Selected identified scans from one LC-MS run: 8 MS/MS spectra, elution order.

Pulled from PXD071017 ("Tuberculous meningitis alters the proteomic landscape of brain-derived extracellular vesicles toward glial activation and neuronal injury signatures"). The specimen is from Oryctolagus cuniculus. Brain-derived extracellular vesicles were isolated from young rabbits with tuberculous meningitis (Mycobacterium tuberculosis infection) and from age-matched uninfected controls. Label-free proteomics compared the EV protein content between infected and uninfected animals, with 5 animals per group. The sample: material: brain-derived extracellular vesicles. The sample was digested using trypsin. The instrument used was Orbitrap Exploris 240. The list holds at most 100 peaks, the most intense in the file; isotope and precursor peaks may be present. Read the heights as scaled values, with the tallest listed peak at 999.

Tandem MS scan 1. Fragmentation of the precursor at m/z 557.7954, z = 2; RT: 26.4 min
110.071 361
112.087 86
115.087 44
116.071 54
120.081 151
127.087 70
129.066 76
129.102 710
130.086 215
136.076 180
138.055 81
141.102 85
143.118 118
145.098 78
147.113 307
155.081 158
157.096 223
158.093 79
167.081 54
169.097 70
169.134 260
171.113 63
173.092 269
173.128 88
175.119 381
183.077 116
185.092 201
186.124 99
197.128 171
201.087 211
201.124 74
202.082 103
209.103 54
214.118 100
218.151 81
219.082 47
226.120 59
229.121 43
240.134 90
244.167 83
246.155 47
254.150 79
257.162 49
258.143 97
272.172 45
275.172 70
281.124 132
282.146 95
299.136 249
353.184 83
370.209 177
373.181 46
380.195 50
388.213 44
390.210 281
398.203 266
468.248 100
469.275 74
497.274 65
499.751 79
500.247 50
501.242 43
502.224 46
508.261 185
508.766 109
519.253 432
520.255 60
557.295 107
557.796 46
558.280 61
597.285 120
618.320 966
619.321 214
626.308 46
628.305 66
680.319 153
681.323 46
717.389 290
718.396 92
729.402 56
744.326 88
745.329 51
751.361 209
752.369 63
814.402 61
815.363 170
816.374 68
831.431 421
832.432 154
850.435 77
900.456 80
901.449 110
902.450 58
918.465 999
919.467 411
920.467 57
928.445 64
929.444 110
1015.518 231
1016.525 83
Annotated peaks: 175.119 y1, 246.155 y2, 390.210 y4, 519.253 y5, 618.320 y6, 717.389 y7, 831.431 y8, 918.465 y9, 1015.518 y10, 508.261 y10(2+), 197.128 b2, 398.203 b4, 497.274 b5, 158.093 y1-NH3, 373.181 y4-NH3, 501.242 y5-H2O, 502.224 y5-NH3, 814.402 y8-NH3, 900.456 y9-H2O, 499.751 y10-NH3(2+), 380.195 b4-H2O, 169.134 a2, 370.209 a4, 469.275 a5, 557.796 precursor(2+), 157.096 internal-PS-CO, 167.081 internal-PS-H2O, 185.092 internal-PS, 186.124 internal-NV-CO, 202.082 internal-SN, 214.118 internal-NV, 281.124 internal-PSN-H2O, 299.136 internal-PSN, 112.087 imm(R-NH3), 508.766 y10(2+) iso1, 520.255 y5 iso1, 619.321 y6 iso1, 718.396 y7 iso1, 832.432 y8 iso1, 919.467 y9 iso1, 920.467 y9 iso2, 1016.525 y10 iso1
Suggested sequence: VPSNVVEGSAR (confidence 99%)
PTMs: none
Further peaks fit a co-eluting peptide: EAVAM[Oxidation]ESYAK/2 at m/z 557.76, with 147.113 y1, 201.087 b2, 218.151 y2, 468.248 y4, 597.285 y5, 744.326 y6, 815.363 y7

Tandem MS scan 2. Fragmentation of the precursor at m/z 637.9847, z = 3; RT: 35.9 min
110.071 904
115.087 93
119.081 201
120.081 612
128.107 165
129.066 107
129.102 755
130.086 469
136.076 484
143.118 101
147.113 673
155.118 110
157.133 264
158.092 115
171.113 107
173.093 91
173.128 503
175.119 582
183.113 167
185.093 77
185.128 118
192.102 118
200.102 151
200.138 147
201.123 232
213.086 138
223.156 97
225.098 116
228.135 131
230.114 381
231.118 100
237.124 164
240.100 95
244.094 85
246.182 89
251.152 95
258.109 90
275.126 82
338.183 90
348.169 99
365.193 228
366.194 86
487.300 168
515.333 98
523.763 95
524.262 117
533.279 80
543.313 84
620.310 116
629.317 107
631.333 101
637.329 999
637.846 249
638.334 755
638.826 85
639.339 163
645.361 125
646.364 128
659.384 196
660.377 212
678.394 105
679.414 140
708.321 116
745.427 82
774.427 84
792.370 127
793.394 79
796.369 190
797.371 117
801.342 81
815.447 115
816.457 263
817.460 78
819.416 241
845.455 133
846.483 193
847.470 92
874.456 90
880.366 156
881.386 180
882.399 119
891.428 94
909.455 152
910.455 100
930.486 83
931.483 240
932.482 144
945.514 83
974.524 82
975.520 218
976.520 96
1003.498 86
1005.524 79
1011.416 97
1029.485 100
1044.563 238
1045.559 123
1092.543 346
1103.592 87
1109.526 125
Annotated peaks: 147.113 y1, 631.333 y5, 891.428 y7, 1109.526 y9, 201.123 b2, 338.183 b6(2+), 874.456 b8, 129.102 y1-H2O, 130.086 y1-NH3, 183.113 b2-H2O, 1003.498 b9-H2O, 173.128 a2, 110.071 imm(H), 120.081 imm(F)
Suggested sequence: VTSLHHQAFEMEQNLK (confidence 99%)
PTMs: none | Organism: Oryctolagus cuniculus

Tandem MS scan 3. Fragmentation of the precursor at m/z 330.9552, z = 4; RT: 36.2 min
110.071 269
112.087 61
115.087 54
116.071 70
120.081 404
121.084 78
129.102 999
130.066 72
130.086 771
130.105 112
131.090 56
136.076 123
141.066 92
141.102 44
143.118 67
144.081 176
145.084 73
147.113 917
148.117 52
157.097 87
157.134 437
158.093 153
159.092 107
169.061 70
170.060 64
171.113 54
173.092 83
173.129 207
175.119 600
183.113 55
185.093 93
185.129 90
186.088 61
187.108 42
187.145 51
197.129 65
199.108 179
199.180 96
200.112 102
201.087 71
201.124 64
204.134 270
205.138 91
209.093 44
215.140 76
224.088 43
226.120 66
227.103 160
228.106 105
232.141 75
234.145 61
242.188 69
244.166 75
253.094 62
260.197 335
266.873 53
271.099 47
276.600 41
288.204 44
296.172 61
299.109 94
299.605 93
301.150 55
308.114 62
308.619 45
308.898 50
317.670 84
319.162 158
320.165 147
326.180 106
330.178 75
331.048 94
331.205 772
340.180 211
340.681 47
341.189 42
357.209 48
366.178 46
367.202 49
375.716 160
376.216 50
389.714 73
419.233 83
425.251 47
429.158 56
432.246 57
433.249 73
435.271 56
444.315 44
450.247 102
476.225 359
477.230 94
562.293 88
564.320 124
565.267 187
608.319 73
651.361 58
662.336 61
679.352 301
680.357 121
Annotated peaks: 147.113 y1, 260.197 y2, 187.145 y3(2+), 444.315 y4, 186.088 b2, 679.352 b6, 340.180 b6(2+), 389.714 b7(2+), 129.102 y1-H2O, 130.086 y1-NH3, 242.188 y2-H2O, 169.061 b2-NH3, 296.172 b3-H2O, 158.093 a2, 651.361 a6, 366.178 internal-LDH, 110.071 imm(H), 130.105 y1-H2O iso1, 131.090 y1-NH3 iso1, 148.117 y1 iso1, 340.681 b6(2+) iso1, 680.357 b6 iso1
Suggested sequence: ANKLDHVVAIIK (confidence 99%)
PTMs: none | Organism: Oryctolagus cuniculus

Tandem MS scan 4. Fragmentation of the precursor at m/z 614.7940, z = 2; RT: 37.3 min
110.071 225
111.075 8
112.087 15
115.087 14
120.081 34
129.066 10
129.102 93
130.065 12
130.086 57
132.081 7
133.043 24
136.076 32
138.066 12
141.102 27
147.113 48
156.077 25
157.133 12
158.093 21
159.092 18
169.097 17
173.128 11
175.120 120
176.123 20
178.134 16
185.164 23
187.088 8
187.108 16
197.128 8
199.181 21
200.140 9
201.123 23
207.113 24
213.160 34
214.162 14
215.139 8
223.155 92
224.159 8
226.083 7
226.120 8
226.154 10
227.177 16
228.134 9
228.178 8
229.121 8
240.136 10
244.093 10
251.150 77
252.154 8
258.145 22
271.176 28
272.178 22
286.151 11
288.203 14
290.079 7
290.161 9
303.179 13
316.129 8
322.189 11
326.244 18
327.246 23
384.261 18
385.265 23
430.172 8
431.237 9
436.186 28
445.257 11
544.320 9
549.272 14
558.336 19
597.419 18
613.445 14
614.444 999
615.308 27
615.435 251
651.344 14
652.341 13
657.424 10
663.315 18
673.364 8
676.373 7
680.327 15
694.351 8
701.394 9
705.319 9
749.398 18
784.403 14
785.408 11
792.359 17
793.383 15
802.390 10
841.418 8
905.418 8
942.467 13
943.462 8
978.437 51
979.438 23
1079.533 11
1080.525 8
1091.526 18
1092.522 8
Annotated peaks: 147.113 y1, 436.186 y3, 549.272 y4, 663.315 y5, 792.359 y6, 978.437 y7, 1091.526 y8, 251.150 b2, 680.327 b5, 129.102 y1-H2O, 130.086 y1-NH3, 258.145 y2-H2O, 223.155 a2, 430.172 internal-WEN, 110.071 imm(H), 133.043 imm(C(cam)), 159.092 imm(W), 111.075 imm(H) iso1, 224.159 a2 iso1, 252.154 b2 iso1, 979.438 y7 iso1, 1092.522 y8 iso1
Suggested sequence: HLWENLC[Carbamidomethyl]EK (confidence 99%)
PTMs: carbamidomethylation on C7 | Organism: Oryctolagus cuniculus

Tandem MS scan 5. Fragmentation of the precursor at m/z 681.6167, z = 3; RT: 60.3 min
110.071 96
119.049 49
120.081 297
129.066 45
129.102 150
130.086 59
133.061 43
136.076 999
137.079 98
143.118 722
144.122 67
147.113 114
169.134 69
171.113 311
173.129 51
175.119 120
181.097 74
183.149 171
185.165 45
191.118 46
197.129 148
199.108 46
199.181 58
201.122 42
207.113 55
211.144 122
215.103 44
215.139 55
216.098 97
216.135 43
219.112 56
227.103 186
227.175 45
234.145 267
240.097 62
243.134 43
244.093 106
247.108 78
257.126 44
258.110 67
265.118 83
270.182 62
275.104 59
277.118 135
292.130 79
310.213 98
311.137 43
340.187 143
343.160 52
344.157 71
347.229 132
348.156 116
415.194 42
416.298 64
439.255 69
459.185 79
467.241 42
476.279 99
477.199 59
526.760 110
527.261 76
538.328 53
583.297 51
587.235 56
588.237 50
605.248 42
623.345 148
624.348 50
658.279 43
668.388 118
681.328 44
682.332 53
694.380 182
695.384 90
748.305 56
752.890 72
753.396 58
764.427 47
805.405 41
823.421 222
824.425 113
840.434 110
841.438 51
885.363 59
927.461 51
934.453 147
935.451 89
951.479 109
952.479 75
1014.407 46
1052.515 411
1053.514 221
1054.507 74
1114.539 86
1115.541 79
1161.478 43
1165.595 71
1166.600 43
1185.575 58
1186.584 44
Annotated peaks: 175.119 y1, 748.305 y5, 885.363 y6, 1014.407 y7, 1161.478 y8, 275.104 b2-H2O, 265.118 a2, 110.071 imm(H), 120.081 imm(F), 136.076 imm(Y), 137.079 imm(Y) iso1
Suggested sequence: EYEMESLFEHYC[Carbamidomethyl]YSR (confidence 90%)
PTMs: carbamidomethylation on C12 | Organism: Oryctolagus cuniculus
Further peaks fit a co-eluting peptide: GIVDQSQQAYQEAFEISK/3 at m/z 681.00, with 147.113 y1, 171.113 b2, 234.145 y2, 270.182 b3, 347.229 y3, 694.380 y6, 823.421 y7, 951.479 y8, 1114.539 y9, 1185.575 y10

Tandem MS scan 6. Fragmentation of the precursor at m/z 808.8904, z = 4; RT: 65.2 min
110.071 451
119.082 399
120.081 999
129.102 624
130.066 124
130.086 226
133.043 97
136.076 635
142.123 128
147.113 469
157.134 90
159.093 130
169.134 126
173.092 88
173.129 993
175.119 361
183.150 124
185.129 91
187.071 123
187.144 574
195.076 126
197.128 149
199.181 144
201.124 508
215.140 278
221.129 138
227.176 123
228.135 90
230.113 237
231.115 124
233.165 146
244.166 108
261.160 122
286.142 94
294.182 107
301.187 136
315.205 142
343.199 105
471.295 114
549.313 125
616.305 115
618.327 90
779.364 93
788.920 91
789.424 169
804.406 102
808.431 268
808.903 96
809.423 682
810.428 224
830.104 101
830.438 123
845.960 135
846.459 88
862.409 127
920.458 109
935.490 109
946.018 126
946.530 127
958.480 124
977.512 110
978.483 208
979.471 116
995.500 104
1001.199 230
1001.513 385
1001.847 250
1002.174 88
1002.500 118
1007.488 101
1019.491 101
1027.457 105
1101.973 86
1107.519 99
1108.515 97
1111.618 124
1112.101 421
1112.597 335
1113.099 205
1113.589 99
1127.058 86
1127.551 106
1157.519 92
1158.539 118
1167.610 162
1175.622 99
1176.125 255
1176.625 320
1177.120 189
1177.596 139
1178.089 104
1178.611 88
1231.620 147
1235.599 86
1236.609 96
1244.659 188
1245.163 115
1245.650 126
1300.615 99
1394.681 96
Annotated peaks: 147.113 y1, 197.128 y3(2+), 935.490 y8, 1394.681 y12, 1127.058 y20(2+), 1177.596 y21(2+), 215.140 b2, 129.102 y1-H2O, 130.086 y1-NH3, 187.144 a2, 804.406 precursor-H2O(4+), 110.071 imm(H), 120.081 imm(F), 1127.551 y20(2+) iso1, 1178.089 y21(2+) iso1
Suggested sequence: LTFGESLMTHAMTFTAVSEKDDRDGVFVK (confidence 90%)
PTMs: none | Organism: Oryctolagus cuniculus

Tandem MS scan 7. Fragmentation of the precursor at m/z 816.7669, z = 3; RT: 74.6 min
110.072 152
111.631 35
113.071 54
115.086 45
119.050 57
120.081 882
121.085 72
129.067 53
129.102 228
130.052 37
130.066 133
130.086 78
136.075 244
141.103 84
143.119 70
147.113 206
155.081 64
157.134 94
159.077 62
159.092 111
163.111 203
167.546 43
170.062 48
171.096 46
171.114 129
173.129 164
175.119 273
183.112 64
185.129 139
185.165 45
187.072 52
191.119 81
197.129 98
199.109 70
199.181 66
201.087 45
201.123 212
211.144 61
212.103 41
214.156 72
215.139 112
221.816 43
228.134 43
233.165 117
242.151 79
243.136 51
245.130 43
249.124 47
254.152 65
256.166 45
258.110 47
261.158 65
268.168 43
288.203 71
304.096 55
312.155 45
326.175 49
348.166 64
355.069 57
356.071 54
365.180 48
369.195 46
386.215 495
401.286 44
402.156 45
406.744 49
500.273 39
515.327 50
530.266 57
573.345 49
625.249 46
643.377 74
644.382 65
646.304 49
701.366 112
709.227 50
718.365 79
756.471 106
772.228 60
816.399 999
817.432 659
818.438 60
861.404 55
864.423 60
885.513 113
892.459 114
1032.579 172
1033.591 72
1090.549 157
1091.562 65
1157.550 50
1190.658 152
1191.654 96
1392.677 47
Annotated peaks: 175.119 y1, 288.203 y2, 401.286 y3, 515.327 y4, 643.377 y5, 756.471 y6, 885.513 y7, 1032.579 y8, 1190.658 y10, 261.158 b2, 573.345 b5, 233.165 a2, 242.151 internal-LAG, 258.110 internal-AGE, 120.081 imm(F), 121.085 imm(F) iso1, 1033.591 y8 iso1, 1191.654 y10 iso1
Suggested sequence: LFAQLAGEDAEISAFELQNILR (confidence 99%)
PTMs: none | Organism: Oryctolagus cuniculus

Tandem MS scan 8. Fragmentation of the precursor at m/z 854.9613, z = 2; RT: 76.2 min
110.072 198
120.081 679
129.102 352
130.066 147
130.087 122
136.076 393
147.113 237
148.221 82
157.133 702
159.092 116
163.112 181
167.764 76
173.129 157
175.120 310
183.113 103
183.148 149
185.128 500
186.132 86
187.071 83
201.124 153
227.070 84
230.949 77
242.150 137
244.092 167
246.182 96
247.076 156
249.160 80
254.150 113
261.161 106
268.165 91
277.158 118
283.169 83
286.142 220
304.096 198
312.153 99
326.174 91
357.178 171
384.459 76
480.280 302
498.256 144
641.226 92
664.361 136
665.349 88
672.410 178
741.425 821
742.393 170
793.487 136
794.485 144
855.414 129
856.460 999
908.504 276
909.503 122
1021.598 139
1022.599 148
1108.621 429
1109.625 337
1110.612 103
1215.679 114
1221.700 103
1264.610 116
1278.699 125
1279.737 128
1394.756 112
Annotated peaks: 147.113 y1, 246.182 y2, 480.280 y4, 793.487 y7, 908.504 y8, 1021.598 y9, 1108.621 y10, 1221.700 y11, 185.128 b2, 129.102 y1-H2O, 130.087 y1-NH3, 157.133 a2, 304.096 internal-MDG, 120.081 imm(F), 186.132 b2 iso1, 909.503 y8 iso1, 1022.599 y9 iso1, 1109.625 y10 iso1
Suggested sequence: ALMDGLSLDSLLSFVK (confidence 99%)
PTMs: none | Organism: Oryctolagus cuniculus